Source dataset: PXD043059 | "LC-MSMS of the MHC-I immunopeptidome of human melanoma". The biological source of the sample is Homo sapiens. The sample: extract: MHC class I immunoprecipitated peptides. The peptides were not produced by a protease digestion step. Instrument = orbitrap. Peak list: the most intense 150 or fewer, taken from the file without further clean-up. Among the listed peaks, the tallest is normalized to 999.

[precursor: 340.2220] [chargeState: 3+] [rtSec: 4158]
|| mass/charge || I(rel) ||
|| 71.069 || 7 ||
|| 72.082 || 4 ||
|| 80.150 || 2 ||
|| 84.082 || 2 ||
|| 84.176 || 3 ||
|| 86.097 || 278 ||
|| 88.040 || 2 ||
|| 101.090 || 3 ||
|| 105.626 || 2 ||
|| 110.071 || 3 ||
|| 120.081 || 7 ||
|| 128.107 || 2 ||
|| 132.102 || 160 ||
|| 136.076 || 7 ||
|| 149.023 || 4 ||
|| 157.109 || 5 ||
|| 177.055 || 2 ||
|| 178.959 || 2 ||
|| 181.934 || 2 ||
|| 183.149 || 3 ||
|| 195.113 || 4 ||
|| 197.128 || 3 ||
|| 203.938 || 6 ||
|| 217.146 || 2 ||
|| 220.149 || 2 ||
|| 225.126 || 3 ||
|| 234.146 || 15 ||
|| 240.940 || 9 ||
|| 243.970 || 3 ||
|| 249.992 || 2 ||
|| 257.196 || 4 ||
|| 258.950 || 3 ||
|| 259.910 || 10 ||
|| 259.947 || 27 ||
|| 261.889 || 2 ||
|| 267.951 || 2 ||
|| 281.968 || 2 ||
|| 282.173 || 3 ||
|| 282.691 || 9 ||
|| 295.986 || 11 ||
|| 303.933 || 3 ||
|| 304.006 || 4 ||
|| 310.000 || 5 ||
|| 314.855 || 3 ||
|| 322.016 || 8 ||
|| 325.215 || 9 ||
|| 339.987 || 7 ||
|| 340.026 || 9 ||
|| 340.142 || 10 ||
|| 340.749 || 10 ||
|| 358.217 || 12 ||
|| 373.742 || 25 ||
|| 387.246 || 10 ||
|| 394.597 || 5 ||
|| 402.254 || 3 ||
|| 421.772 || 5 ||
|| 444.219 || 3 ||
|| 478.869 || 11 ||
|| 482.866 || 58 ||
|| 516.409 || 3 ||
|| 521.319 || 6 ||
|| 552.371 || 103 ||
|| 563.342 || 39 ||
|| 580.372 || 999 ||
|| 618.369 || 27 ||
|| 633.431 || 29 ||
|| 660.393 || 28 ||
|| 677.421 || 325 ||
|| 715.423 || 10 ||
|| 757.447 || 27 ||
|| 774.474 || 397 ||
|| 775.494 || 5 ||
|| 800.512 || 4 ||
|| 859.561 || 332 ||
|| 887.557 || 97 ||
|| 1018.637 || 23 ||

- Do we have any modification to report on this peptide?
  No modification to report.

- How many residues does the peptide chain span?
  9 residues.

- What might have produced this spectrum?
  RPRGLPPLL (99%)

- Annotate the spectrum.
  86.097 imm(L/I), 132.102 y1, 195.113 int PP, 234.146 b4^2+, 282.173 b5-NH3^2+, 521.319 int PRGLP, 552.371 y5, 563.342 b5-NH3, 580.372 b5, 618.369 int PRGLPP, 660.393 b6-NH3, 677.421 b6, 757.447 b7-NH3, 774.474 b7, 859.561 a8, 887.557 b8